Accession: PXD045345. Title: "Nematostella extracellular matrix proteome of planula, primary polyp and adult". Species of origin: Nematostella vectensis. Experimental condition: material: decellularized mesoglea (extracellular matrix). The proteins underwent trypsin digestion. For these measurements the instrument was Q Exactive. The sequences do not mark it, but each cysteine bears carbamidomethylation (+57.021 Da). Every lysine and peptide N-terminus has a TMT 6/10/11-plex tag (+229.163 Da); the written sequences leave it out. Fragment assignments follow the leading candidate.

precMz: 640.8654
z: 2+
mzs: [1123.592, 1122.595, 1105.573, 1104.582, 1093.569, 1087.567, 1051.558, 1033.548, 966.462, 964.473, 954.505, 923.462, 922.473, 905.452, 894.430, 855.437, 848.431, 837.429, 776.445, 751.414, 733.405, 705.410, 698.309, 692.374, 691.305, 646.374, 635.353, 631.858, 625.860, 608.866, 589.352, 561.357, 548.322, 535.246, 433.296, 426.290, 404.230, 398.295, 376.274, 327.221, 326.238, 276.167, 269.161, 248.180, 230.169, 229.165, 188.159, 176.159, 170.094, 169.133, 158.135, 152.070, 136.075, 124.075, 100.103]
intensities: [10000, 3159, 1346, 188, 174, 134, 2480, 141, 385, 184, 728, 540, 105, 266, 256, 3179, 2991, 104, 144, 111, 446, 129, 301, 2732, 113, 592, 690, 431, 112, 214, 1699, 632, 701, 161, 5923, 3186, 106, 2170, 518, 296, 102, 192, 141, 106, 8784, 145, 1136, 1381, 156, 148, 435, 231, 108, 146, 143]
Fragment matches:
y1: 376.27
y2: 433.30
y3: 548.32
y4: 635.35
y5: 692.37
y6: 855.44
y7: 954.51
b1: 327.22
b2: 426.29
b3: 589.35
b4: 646.37
b5: 733.41
b6: 848.43
b7: 905.45
y6-18: 837.43
a2: 398.30
a3: 561.36
a5: 705.41
p-18^2: 631.86
Imm-Y: 136.08
tag ion: 230.17
Best hit: PVYGSDGK, 99%
Molecular formula: C52[13C]8H95N11[15N]2O17; Monoisotopic mass: 1279.7178 Da; Mass error: -1.2 ppm; Intensity explained: 59%; Order taken from the database: none